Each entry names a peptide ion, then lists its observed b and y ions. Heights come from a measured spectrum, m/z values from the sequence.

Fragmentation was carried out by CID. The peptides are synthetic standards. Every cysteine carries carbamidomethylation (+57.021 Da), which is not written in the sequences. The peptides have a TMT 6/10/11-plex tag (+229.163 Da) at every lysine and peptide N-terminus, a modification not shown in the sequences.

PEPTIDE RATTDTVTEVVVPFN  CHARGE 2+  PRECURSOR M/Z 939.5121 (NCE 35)
377.1819 = 15 y3 | 476.2504 = 4 y4
538.3009 = 2 b8++ | 558.3561 = 1 b3
575.3188 = 2 y5 | 602.8222 = 24 b9++
652.3564 = 42 b10++ | 659.4038 = 3 b4
674.3872 = 1 y6 | 701.8906 = 86 b11++
751.4248 = 100 b12++ | 774.4307 = 15 b5
799.9512 = 8 b13++ | 803.4298 = 4 y7
873.4854 = 55 b14++ | 875.4784 = 15 b6
904.4775 = 5 y8 | 974.5468 = 3 b7
1003.5459 = 1 y9 | 1075.5945 = 2 b8
1204.6371 = 5 b9 | 1303.7056 = 5 b10
1402.7739 = 11 b11 | 1501.8423 = 37 b12

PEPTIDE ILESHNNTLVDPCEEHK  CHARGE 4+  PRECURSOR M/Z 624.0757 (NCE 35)
257.1710 = 3 y2++ | 257.8115 = 2 y4+++
343.2543 = 2 b1 | 376.2757 = 14 y1
381.8482 = 1 y7+++ | 405.2396 = 6 b5++
456.3383 = 2 b2 | 462.2610 = 12 b6++
466.2289 = 4 y5++ | 486.2483 = 1 y10+++
513.3347 = 11 y2 | 514.7552 = 100 y6++
519.2825 = 15 b7++ | 524.2626 = 2 y11+++
562.2769 = 6 y12+++ | 569.8063 = 9 b8++
572.2687 = 8 y7++ | 585.3809 = 20 b3
607.9632 = 20 y13+++ | 626.3484 = 2 b9++
636.9739 = 10 y14+++ | 642.3773 = 4 y3
672.4130 = 8 b4 | 675.8826 = 8 b10++
678.3450 = 7 y9++ | 679.9881 = 3 y15+++
706.6757 = 4 b16+++ | 717.6828 = 3 y16+++
728.8688 = 13 y10++ | 733.3961 = 76 b11++
771.4199 = 5 y4 | 785.8903 = 11 y11++
809.4719 = 4 b5 | 842.9117 = 5 y12++
923.5148 = 1 b6 | 926.4590 = 2 b14++
931.4505 = 2 y5 | 990.9803 = 1 b15++
1028.5033 = 4 y6 | 1143.5302 = 2 y7

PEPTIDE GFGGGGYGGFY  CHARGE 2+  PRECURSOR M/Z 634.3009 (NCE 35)
182.0812 = 3 y1 | 329.1496 = 17 y2
386.1711 = 7 y3 | 434.2601 = 7 b2
443.1925 = 24 y4 | 491.2816 = 3 b3
548.3030 = 5 b4 | 605.3245 = 16 b5
606.2559 = 19 y5 | 662.3459 = 9 b6
663.2773 = 7 y6 | 720.2988 = 3 y7
777.3203 = 2 y8 | 825.4092 = 40 b7
834.3417 = 5 y9 | 882.4307 = 19 b8
939.4522 = 100 b9 | 1086.5206 = 33 b10

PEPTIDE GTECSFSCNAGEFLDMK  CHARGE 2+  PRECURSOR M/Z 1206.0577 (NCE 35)
376.2757 = 11 y1 | 388.2393 = 3 b2
507.3162 = 100 y2 | 517.2819 = 13 b3
622.3431 = 21 y3 | 677.3126 = 13 b4
735.4272 = 15 y4 | 764.3446 = 17 b5
882.4957 = 34 y5 | 911.4130 = 26 b6
998.4451 = 14 b7 | 1011.5382 = 8 y6
1012.4417 = 2 y15++ | 1068.5597 = 40 y7
1139.5968 = 22 y8 | 1158.4757 = 13 b8
1253.6398 = 16 y9 | 1272.5187 = 27 b9
1343.5558 = 29 b10 | 1400.5773 = 13 b11
1413.6704 = 13 y10 | 1500.7024 = 28 y11
1529.6198 = 34 b12 | 1647.7709 = 11 y12
1676.6882 = 15 b13 | 1734.8029 = 8 y13
1789.7723 = 14 b14 | 1894.8335 = 9 y14
1904.7992 = 70 b15

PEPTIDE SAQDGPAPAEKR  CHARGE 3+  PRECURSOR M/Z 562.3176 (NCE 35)
175.1190 = 1 y1 | 266.6920 = 4 y2++
388.2393 = 1 b2 | 415.2583 = 3 y5++
499.3032 = 1 y7++ | 516.2979 = 2 b3
527.8140 = 100 y8++ | 532.3768 = 2 y2
631.3249 = 42 b4 | 684.8753 = 1 y11++
688.3463 = 2 b5 | 755.9169 = 4 b11++
829.5093 = 2 y5 | 856.4362 = 2 b7
1153.5687 = 1 b10